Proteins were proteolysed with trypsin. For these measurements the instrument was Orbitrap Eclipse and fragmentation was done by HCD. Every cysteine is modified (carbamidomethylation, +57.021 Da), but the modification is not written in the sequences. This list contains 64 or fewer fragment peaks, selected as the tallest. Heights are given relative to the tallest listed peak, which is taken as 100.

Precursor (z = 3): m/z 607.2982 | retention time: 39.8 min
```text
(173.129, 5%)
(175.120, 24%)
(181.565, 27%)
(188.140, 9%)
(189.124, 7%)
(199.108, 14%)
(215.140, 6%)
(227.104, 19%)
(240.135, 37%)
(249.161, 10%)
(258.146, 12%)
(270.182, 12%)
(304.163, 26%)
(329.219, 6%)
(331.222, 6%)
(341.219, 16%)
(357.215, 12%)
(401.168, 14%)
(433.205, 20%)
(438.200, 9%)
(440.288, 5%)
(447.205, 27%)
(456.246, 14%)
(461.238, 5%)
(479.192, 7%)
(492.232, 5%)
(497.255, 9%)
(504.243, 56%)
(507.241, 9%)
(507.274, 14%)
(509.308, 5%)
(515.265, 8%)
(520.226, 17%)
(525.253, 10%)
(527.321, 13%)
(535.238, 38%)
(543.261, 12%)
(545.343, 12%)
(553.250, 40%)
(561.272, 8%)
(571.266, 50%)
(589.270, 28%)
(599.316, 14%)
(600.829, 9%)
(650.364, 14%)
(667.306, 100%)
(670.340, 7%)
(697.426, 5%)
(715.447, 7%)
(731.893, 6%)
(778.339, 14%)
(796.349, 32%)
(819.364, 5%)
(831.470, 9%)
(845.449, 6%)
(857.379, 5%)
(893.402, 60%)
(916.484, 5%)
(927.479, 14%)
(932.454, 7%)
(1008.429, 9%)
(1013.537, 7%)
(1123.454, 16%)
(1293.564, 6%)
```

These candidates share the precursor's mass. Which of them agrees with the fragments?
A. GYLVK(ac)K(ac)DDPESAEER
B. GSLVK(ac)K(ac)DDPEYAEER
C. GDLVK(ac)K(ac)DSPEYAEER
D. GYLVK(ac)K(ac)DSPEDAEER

Select B (GSLVK(ac)K(ac)DDPEYAEER). In terms of matched b and y ions, the counts are 4 for A, 16 for B, 9 for C and 4 for D.

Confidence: highly likely
Fragment annotation: 175.120 is y1; 199.108 is internal PE-28; 227.104 is internal PE; 240.135 is b3-18; 258.146 is b3; 270.182 is internal VK(ac); 304.163 is y2; 329.219 is a4; 341.219 is internal K(ac)K(ac); 357.215 is b4; 401.168 is internal K(ac)DD; 433.205 is y3; 438.200 is y7-18^2; 440.288 is internal VK(ac)K(ac); 447.205 is y7^2; 456.246 is internal K(ac)K(ac)D; 504.243 is y4; 509.308 is b5-18; 527.321 is b5; 667.306 is y5; 697.426 is b6; 778.339 is y6-18; 796.349 is y6; 893.402 is y7; 927.479 is b8; 1008.429 is y8; 1123.454 is y9; 1293.564 is y10